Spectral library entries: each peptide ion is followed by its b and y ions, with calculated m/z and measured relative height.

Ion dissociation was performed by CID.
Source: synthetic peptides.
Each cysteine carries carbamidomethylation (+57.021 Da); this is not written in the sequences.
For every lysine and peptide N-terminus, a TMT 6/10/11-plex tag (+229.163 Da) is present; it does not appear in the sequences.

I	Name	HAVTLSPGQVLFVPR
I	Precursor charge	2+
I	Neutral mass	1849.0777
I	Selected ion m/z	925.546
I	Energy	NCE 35
M/Z;Relative intensity;label
367.229;27;b1
371.240;6;y3
438.266;33;b2
518.309;12;y4
537.335;55;b3
560.819;9;b9^2+
610.353;12;b10^2+
631.393;12;y5
638.382;36;b4
666.896;9;b11^2+
706.917;9;y13^2+
730.461;9;y6
740.430;6;b12^2+
751.466;42;b5
789.964;18;b13^2+
838.498;52;b6
858.520;12;y7
915.541;42;y8
935.551;3;b7
1012.594;100;y9
1099.626;85;y10
1120.631;6;b9
1212.710;39;y11
1219.700;9;b10
1313.758;94;y12
1332.784;6;b11
1412.826;42;y13
1479.852;12;b12
1483.863;42;y14
1578.921;18;b13
1675.973;6;b14

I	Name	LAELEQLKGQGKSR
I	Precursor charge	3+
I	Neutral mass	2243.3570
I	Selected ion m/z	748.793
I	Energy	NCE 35
M/Z;Relative intensity;label
262.151;1;y2
343.254;19;b1
402.748;1;y5^2+
414.291;14;b2
431.259;5;y6^2+
543.334;36;b3
609.888;17;y7^2+
619.409;4;y3
656.418;16;b4
666.430;13;y8^2+
676.430;10;y4
692.434;20;b8^2+
720.945;8;b9^2+
730.459;49;y9^2+
785.461;46;b5
794.980;11;y10^2+
804.489;4;y5
813.485;3;b11^2+
851.522;33;y11^2+
861.510;28;y6
913.519;16;b6
916.044;29;y12^2+
951.562;100;y13^2+
992.114;4;b12^2+
1026.603;27;b7
1035.630;78;b13^2+
1218.768;5;y7
1331.852;3;y8
1383.861;4;b8
1459.911;1;y9

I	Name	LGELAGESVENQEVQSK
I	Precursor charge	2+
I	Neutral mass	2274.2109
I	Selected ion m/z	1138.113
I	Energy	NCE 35
M/Z;Relative intensity;label
343.254;11;b1
376.276;12;y1
400.276;14;b2
463.308;46;y2
529.318;90;b3
591.366;52;y3
642.402;52;b4
688.865;2;y10^2+
690.435;58;y4
713.440;66;b5
770.461;38;b6
817.415;3;y13^2+
819.477;20;y5
873.957;2;y14^2+
899.504;100;b7
947.536;28;y6
986.536;46;b8
1061.579;78;y7
1085.604;44;b9
1190.621;46;y8
1214.647;56;b10
1289.690;17;y9
1328.690;16;b11
1376.722;70;y10
1456.748;29;b12
1505.765;6;y11
1562.786;62;y12
1585.791;18;b13
1633.823;34;y13
1684.859;35;b14
1746.907;23;y14
1812.918;13;b15
1875.950;1;y15
1899.950;9;b16
1932.971;28;y16

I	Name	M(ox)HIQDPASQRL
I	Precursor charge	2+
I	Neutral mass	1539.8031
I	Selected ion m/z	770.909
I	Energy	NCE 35
M/Z;Relative intensity;label
563.282;2;b8^2+
627.349;4;b3
671.383;100;y6
705.362;2;b10^2+
870.434;53;b5
914.469;4;y8
1164.612;4;y10

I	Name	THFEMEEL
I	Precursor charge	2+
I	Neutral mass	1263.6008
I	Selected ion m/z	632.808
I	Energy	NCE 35
M/Z;Relative intensity;label
261.145;2;y2
372.698;6;b4^2+
390.187;3;y3
438.218;9;b5^2+
468.277;5;b2
502.739;39;b6^2+
521.228;3;y4
567.260;100;b7^2+
615.345;10;b3
650.270;3;y5
744.388;12;b4
797.339;20;y6
875.428;8;b5
1004.471;8;b6

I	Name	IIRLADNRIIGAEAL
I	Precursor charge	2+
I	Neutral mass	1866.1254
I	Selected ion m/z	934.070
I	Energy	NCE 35
M/Z;Relative intensity;label
343.254;2;b1
456.338;3;b2
573.324;1;y6
591.369;4;b8^2+
612.439;2;b3
647.911;1;b9^2+
704.453;2;b10^2+
706.404;1;y13^2+
725.523;1;b4
732.964;2;b11^2+
762.946;1;y14^2+
768.483;6;b12^2+
796.561;2;b5
833.004;23;b13^2+
842.509;2;y8
868.523;17;b14^2+
911.588;100;b6
956.552;85;y9
1025.630;1;b7
1071.579;2;y10
1142.616;2;y11
1255.700;3;y12

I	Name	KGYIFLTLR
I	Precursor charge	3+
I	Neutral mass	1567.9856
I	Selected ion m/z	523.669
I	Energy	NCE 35
M/Z;Relative intensity;label
175.119;17;y1
288.203;2;y2
294.218;9;b1^2+
322.728;9;b2^2+
389.251;6;y3
404.260;45;b3^2+
460.802;34;b4^2+
502.335;19;y4
534.336;45;b5^2+
590.878;79;b6^2+
641.402;100;b7^2+
649.403;23;y5
697.944;15;b8^2+
762.487;15;y6
920.597;2;b4
925.551;2;y7
982.572;9;y8